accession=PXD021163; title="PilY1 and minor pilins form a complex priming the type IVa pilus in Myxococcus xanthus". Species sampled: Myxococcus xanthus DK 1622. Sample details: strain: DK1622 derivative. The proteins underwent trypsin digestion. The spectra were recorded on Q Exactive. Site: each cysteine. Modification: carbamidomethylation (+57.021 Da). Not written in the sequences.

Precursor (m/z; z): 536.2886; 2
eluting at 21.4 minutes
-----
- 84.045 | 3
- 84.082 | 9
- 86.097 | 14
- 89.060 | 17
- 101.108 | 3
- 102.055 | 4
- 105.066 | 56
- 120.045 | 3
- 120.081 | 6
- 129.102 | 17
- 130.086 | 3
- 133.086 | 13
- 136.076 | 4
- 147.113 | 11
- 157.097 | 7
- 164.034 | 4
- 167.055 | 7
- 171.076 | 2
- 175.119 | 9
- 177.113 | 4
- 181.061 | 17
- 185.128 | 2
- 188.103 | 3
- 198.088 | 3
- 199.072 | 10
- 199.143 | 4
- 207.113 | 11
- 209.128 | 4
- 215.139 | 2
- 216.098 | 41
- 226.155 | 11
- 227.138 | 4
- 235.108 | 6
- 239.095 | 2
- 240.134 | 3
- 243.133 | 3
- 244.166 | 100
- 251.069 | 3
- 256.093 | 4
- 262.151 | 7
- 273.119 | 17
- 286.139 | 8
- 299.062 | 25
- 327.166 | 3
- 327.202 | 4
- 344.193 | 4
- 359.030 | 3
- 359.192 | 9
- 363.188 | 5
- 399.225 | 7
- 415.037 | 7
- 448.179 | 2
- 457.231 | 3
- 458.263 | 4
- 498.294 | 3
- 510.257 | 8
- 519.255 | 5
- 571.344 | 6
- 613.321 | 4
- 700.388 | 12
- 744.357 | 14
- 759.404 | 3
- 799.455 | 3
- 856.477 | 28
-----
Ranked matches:
* SQGVELVDPK [confident]
Modifications: none
Matched intensity: 56%
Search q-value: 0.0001
Protein match: Isoaspartyl peptidase (MXAN_1160, Q1DD53)
Residues: 158-167
Precursor neutral mass: 1070.563 Da
Fragment ions:
y1+ 147.113
y2+ 244.166
y3+ 359.192
y4+ 458.263
y5+ 571.344
y6+ 700.388
y7+ 799.455
y8+ 856.477
b2+ 216.098
b3+ 273.119
y1-H2O+ 129.102
y1-NH3+ 130.086
y2-H2O+ 226.155
y2-NH3+ 227.138
b2-H2O+ 198.088
b2-NH3+ 199.072
b3-NH3+ 256.093
a2+ 188.103
GV internal 157.097
EL-CO internal 215.139
EL internal 243.133
GVE internal 286.139
GVEL internal 399.225
ELVD internal 457.231
immonium E-H2O 84.045
immonium K-NH3 84.082
immonium L/I 86.097
immonium K 101.108
immonium E 102.055